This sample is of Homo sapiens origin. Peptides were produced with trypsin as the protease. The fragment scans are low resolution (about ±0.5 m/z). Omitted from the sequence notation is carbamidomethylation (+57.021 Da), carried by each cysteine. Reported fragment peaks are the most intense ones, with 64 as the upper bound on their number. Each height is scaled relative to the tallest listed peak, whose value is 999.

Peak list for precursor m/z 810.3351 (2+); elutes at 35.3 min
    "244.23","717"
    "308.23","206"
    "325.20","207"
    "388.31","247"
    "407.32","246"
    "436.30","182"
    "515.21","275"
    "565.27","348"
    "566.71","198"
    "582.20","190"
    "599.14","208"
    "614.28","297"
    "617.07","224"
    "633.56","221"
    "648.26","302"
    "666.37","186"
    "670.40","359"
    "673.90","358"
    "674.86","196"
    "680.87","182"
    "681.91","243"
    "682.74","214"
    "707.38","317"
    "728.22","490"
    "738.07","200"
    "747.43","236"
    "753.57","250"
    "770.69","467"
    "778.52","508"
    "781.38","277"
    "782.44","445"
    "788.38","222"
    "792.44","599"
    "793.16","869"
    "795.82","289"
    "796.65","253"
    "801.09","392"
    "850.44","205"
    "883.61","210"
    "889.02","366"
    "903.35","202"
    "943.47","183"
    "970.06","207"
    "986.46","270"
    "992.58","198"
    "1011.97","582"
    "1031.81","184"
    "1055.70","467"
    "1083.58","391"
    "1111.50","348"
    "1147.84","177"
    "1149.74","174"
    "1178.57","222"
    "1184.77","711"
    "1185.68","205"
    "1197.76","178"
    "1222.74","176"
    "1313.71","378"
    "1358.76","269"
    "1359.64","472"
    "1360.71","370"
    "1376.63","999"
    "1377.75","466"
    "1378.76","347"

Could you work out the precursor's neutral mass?
Mass (neutral) 1618.656 Da, computed as (m/z − 1.00728) × 2.

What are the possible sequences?
FCQECNNM(ox)LYPK
ID confidence: 0.99

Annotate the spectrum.
ion	m/z
y2+	244.23
b2+	308.23
y3+	407.32
b3+	436.30
b4+	565.27
b5-H2O+	707.38
y6+	781.38
parent-H2O++	801.09
y8+	1055.70
y9+	1184.77
y9+ isotope	1185.68
b10+	1376.63
b10+ isotope	1377.75

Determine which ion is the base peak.
It is b10+ at m/z 1376.63: the first 10 residues (FCQECNNMLY), charge 1+.